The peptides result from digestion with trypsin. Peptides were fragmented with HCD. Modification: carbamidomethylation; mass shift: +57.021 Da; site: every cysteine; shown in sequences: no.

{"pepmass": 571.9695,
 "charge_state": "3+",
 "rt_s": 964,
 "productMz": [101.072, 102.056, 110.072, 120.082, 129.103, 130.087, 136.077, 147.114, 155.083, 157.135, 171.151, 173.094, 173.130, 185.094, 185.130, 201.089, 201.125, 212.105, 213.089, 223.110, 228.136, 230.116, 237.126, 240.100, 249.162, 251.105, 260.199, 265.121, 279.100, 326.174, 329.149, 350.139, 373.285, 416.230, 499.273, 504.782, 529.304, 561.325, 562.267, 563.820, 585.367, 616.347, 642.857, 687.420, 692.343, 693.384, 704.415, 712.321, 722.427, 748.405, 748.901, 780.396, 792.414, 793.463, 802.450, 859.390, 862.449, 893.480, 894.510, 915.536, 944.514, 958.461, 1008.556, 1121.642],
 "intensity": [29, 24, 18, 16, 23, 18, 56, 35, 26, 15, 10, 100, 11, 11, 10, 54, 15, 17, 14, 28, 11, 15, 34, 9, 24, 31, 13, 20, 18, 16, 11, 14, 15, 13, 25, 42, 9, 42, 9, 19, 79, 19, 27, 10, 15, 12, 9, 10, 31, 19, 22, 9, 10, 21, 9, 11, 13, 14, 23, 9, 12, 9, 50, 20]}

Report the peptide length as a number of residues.
Number of residues: 15.

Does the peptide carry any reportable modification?
No, none to report.

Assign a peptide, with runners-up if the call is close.
AEQTYINTAHPDLLK (confidence 99%)

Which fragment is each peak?
mz,ion
147.114,y1 +K
260.199,y2 +L
373.285,y3 +L
585.367,y5 +PD
722.427,y6 +H
793.463,y7 +A
894.510,y8 +T
1008.556,y9 +N
504.782,y9(2+)
1121.642,y10 +I
561.325,y10(2+)
642.857,y11(2+) +Y
693.384,y12(2+) +T
201.089,b2 +AE
329.149,b3 +Q
129.103,y1-H2O
130.087,y1-NH3
704.415,y6-H2O
748.405,y13-H2O(2+)
748.901,y13-NH3(2+)
173.094,a2
185.094,int PD-CO
212.105,int QT-H2O
213.089,int PD
228.136,int IN
230.116,int QT
237.126,int TY-CO
265.121,int TY
326.174,int PDL
101.072,immonium Q
102.056,immonium E
110.072,immonium H
136.077,immonium Y

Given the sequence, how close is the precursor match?
The theoretical value, m/z 571.9651, yields a relative error of +7.8 ppm.

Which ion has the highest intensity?
mz=173.094; ion=a2; description=the first 2 residues (AE), charge 1+, minus CO